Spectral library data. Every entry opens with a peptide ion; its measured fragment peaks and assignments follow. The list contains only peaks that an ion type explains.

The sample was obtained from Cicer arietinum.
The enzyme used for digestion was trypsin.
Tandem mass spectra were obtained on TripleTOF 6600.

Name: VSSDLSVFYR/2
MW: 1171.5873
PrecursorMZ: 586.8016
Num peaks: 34
120.08 32 imm. F
159.11 391 a2
169.10 108 b2-H2O
175.07 41 int(SS)
175.12 121 y1
187.11 291 b2
201.12 54 int(LS)
203.07 27 int(SD)
256.13 76 b3-H2O
272.09 43 int(SSD-H2O)
290.10 159 int(SSD)
298.14 87 int(SDL-H2O)
316.15 49 int(SDL)
321.16 43 y2-NH3
338.18 60 y2
371.16 39 b4-H2O
389.17 79 b4
403.18 108 int(SSDL)
468.22 66 y3-NH3
474.26 49 a5
485.25 306 y3
502.26 41 b5
571.27 32 b6-H2O
584.32 298 y4
653.33 32 y5-H2O
654.32 40 y5-NH3
671.35 914 y5
784.43 512 y6
881.44 23 y7-H2O
899.46 329 y7
968.49 40 y8-H2O
986.49 999 y8
1055.52 103 y9-H2O
1073.52 785 y9
Confidence: 0.99

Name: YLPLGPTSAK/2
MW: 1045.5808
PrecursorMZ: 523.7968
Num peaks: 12
129.10 54 y1-H2O
136.07 184 imm. Y
147.11 20 y1
183.15 121 int(LP-CO)
211.14 67 int(LP)
249.16 295 a2
277.15 67 b2
503.28 94 y5
542.30 20 y6-H2O
560.30 353 y6
673.39 186 y7
770.44 999 y8
Confidence: 0.99

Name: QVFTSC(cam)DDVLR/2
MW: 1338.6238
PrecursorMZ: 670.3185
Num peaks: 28
120.08 356 imm. F
175.12 119 y1
200.14 398 a2
210.12 92 b2-H2O
221.13 31 int(FT-CO)
228.13 224 b2
231.11 35 int(FT-H2O)
249.13 48 int(FT)
271.17 35 y2-NH3
276.07 38 int(C(cam)D)
288.20 50 y2
357.19 58 b3-H2O
358.18 25 b3-NH3
375.20 56 b3
387.27 194 y3
458.24 25 b4-H2O
459.22 106 b4-NH3
483.22 31 y8++
502.30 127 y4
617.32 106 y5
777.35 262 y6
864.39 552 y7
935.35 38 b8-H2O
947.42 32 y8-H2O
965.44 603 y8
1094.49 50 y9-H2O
1112.50 999 y9
1211.57 50 y10
Confidence: 0.99

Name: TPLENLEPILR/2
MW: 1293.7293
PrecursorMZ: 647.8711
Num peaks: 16
171.11 384 a2
175.12 307 y1
183.15 307 int(PL-CO)
211.14 154 int(PL)
312.19 384 b3
498.34 768 y4
597.34 307 y10++
609.36 230 y5-H2O
627.39 461 y5
638.87 154 precursor-H2O++
668.36 230 b6
740.46 413 y6
837.48 154 y7-NH3
854.51 615 y7
983.55 999 y8
1096.64 773 y9
Confidence: 0.99